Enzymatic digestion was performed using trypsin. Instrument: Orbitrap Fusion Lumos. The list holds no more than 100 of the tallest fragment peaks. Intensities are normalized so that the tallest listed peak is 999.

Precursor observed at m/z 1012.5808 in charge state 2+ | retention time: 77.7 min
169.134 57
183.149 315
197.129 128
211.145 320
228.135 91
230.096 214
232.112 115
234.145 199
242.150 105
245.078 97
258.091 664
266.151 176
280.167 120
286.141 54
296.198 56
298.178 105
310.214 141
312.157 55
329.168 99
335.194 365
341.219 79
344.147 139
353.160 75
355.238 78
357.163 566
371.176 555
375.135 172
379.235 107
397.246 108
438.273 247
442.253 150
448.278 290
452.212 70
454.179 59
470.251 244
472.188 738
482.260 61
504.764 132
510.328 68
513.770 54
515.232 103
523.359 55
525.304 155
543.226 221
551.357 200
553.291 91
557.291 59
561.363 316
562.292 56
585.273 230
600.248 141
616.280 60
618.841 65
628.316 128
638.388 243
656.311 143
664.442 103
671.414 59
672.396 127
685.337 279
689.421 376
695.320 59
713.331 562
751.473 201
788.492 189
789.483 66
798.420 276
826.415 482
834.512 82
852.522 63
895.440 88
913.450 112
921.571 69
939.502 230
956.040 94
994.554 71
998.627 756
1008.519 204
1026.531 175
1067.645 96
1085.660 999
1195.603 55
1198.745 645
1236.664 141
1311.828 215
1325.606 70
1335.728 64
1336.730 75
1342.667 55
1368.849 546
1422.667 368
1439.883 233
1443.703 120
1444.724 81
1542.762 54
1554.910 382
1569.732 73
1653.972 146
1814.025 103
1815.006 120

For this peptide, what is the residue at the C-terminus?
Lysine [K].

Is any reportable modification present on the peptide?
Yes. Present: carbamidomethylation on C3.

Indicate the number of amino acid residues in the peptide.
19 residues.

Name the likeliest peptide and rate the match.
{"IPC[Carbamidomethyl]VDAGLISPLVQLLTSK": 0.99}

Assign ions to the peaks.
183.149 [a2], 211.145 [b2], 228.135 [int. VQ], 230.096 [int. PC[Carbamidomethyl]-CO], 234.145 [y2], 242.150 [int. QL], 258.091 [int. PC[Carbamidomethyl]], 280.167 [int. ISP-H2O], 286.141 [int. VDA], 298.178 [int. ISP], 310.214 [int. PLV], 335.194 [y3], 341.219 [int. LVQ], 355.238 [int. QLL], 357.163 [int. PC[Carbamidomethyl]V], 371.176 [b3], 375.135 [int. C[Carbamidomethyl]VD], 397.246 [int. SPLV], 438.273 [int. PLVQ], 448.278 [y4], 472.188 [int. PC[Carbamidomethyl]VD], 543.226 [int. PC[Carbamidomethyl]VDA], 551.357 [int. PLVQL], 561.363 [y5], 585.273 [b5], 600.248 [int. PC[Carbamidomethyl]VDAG], 628.316 [a6], 656.311 [b6], 664.442 [int. PLVQLL], 671.414 [y6-H2O], 672.396 [y6-NH3], 685.337 [a7], 689.421 [y6], 695.320 [b7-H2O], 713.331 [b7], 788.492 [y7], 798.420 [a8], 826.415 [b8], 939.502 [b9], 956.040 [y18++], 998.627 [y9], 1008.519 [b10-H2O], 1026.531 [b10], 1067.645 [y10-H2O], 1085.660 [y10], 1198.745 [y11], 1236.664 [b12], 1311.828 [y12], 1335.728 [b13], 1336.730 [b13 13C], 1368.849 [y13], 1439.883 [y14], 1554.910 [y15], 1653.972 [y16], 1814.025 [y17]

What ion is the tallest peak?
That's y10 at m/z 1085.660, in other words the last 10 residues (SPLVQLLTSK), charge 1+.

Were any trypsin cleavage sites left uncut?
It has none.

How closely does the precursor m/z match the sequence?
The m/z should be 1012.5767 in theory, so the error is +4.1 ppm.